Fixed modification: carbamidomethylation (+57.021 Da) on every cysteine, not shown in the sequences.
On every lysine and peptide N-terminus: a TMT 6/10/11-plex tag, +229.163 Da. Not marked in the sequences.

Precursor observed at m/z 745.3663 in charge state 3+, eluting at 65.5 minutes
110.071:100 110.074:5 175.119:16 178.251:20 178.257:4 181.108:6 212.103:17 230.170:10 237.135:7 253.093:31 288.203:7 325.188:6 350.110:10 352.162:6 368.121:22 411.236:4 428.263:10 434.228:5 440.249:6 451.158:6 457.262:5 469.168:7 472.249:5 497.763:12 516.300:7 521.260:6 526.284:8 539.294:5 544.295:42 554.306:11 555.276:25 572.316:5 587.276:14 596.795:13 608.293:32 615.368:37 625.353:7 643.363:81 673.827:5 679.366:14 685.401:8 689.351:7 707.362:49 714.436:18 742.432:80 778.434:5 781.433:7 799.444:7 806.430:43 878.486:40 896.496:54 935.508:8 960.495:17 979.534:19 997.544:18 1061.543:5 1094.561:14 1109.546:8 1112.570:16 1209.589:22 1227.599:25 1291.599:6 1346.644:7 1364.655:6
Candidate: M[Oxidation]GSSVVHDDTPNIQGM[Dioxidation]IR
Conf.: 85%
Calculated mass: 2233.0670 Da
Intensity explained: 53%
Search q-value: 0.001
From protein: Large ribosomal subunit protein uL30 (rpmD, B8G1Y4)
Neutral mass: 2233.077 Da
Annotation: y1 175.119; y2 288.203; y8 960.495; y9 1061.543; y11 1291.599; b2 434.228; b3 521.260; b4 608.293; b5 707.362; b6 806.430; b7 2+ 472.249; b9 2+ 587.276; b3-CH4SO 457.262; b4-CH4SO 544.295; b5-CH4SO 643.363; b5-H2O 689.351; b6-CH4SO 742.432; b9-CH4SO 1109.546; a5 679.366; a6 778.434; internal PNI 325.188; internal VHD 352.162; internal HDD 368.121; internal HDDT 469.168; immonium H 110.071; cleaved tag 230.170

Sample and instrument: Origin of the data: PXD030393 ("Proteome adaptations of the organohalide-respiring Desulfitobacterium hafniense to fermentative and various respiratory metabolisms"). Organism: Desulfitobacterium hafniense DCB-2. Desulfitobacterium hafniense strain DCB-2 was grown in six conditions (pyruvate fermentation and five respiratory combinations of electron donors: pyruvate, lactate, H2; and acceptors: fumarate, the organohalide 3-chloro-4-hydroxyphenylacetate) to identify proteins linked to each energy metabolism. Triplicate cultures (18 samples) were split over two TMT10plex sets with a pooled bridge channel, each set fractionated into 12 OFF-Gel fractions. The sample: strain: DCB-2; material: cells; extract: OFF-Gel peptide fraction; fraction: 03. Enzyme: trypsin. Recorded with HCD fragmentation (instrument: Orbitrap Fusion Lumos).